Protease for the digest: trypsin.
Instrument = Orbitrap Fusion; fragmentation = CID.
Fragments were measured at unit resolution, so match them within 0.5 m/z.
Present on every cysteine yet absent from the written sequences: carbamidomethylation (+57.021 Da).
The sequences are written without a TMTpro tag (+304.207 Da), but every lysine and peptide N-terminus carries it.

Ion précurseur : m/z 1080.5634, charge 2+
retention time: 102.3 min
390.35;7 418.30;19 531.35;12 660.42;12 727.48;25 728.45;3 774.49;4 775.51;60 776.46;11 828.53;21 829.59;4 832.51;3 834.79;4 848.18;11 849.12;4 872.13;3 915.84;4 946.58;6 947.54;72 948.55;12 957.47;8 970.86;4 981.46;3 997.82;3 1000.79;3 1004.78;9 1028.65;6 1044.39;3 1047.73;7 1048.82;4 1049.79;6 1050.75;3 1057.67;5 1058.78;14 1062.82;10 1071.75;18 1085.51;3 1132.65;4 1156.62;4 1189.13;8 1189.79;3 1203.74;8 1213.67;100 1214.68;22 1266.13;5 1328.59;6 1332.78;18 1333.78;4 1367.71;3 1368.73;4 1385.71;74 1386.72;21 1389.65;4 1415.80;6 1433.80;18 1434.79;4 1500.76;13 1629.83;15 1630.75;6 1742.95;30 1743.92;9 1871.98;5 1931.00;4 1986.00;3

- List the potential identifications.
  IIEDGDGAGAETPVIENR, 99%

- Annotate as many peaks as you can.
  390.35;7[a1] 418.30;19[y3 or b1] 531.35;12[y4 or b2] 660.42;12[b3] 727.48;25[y6] 728.45;3[y6 isotope] 774.49;4[unassigned] 775.51;60[b4] 776.46;11[b4 isotope] 828.53;21[y7] 829.59;4[y7 isotope] 832.51;3[b5] 834.79;4[unassigned] 848.18;11[unassigned] 849.12;4[unassigned] 872.13;3[y17(2+)] 915.84;4[unassigned] 946.58;6[unassigned] 947.54;72[b6] 948.55;12[b6 isotope] 957.47;8[y8] 970.86;4[unassigned] 981.46;3[unassigned] 997.82;3[unassigned] 1000.79;3[unassigned] 1004.78;9[b7] 1028.65;6[y9] 1044.39;3[unassigned] 1047.73;7[a8] 1048.82;4[unassigned] 1049.79;6[unassigned] 1050.75;3[unassigned] 1057.67;5[b8-H2O] 1058.78;14[unassigned] 1062.82;10[unassigned] 1071.75;18[p-H2O(2+)] 1085.51;3[y10] 1132.65;4[b9] 1156.62;4[y11] 1189.13;8[unassigned] 1189.79;3[unassigned] 1203.74;8[b10] 1213.67;100[y12] 1214.68;22[y12 isotope] 1266.13;5[unassigned] 1328.59;6[y13] 1332.78;18[b11] 1333.78;4[b11 isotope] 1367.71;3[y14-H2O] 1368.73;4[y14-NH3] 1385.71;74[y14] 1386.72;21[y14 isotope] 1389.65;4[unassigned] 1415.80;6[b12-H2O] 1433.80;18[b12] 1434.79;4[b12 isotope] 1500.76;13[y15] 1629.83;15[y16] 1630.75;6[y16 isotope] 1742.95;30[y17 or b15] 1743.92;9[unassigned] 1871.98;5[b16] 1931.00;4[unassigned] 1986.00;3[b17]

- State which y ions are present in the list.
  y6, y7, y8, y9, y10, y11, y12, y13, y14, y15, y16 and y17.

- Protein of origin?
  Isoform 5 of Pericentriolar material 1 protein (PCM1, Q15154-5), residues 1546 to 1563.

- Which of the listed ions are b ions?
  b3, b4, b5, b6, b7, b9, b10, b11, b12, b16 and b17.

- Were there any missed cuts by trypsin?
  It has none.